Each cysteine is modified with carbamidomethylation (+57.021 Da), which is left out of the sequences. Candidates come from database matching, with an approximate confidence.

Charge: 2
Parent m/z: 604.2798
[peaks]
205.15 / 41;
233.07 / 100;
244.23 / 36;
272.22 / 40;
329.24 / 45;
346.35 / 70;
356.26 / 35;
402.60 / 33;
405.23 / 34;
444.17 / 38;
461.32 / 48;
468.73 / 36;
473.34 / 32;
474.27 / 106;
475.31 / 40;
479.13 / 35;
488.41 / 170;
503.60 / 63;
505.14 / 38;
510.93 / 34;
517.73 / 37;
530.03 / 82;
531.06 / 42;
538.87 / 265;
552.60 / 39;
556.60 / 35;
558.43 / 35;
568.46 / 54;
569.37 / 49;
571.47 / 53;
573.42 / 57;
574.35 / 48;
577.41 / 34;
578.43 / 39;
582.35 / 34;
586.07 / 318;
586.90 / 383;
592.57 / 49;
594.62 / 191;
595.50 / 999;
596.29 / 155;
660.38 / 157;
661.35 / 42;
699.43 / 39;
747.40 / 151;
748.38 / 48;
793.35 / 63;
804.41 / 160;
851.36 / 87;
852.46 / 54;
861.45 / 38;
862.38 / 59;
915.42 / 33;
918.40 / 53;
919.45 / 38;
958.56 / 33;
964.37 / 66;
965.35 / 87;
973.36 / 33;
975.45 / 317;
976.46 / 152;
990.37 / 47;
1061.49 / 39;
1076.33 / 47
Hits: {"MTGGNSWQQAK": 0.99}
Mods: none
Molecular formula: C50H78N16O17S
Calculated mass: 1206.5452 Da
Share of listed intensity explained: 52%
Cleavages seen: 10 of 10
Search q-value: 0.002
Observed mass: 1206.545 Da
Peak labels: 205.15 = a2 | 233.07 = b2 | 272.22 = b3-H2O | 346.35 = y3 | 444.17 = b5-NH3 | 461.32 = b5 | 474.27 = y4 | 475.31 = y4 iso1 | 488.41 = y9++ | 538.87 = y10++ | 595.50 = p-H2O++ | 660.38 = y5 | 661.35 = y5 iso1 | 747.40 = y6 | 748.38 = y6 iso1 | 861.45 = y7 | 862.38 = b8 | 918.40 = y8 | 919.45 = y8 iso1 | 973.36 = b9-NH3 | 975.45 = y9 | 976.46 = y9 iso1 | 990.37 = b9 | 1061.49 = b10

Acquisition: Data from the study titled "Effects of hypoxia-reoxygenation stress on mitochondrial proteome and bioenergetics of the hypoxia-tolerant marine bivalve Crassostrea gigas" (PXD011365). Taxonomy: Magallana gigas. Experimental condition: material: gill mitochondria; extract: phosphoprotein-enriched mitochondrial proteins. Enzyme used for proteolysis: trypsin. Fragment masses are of low resolution, good to about 0.5 m/z.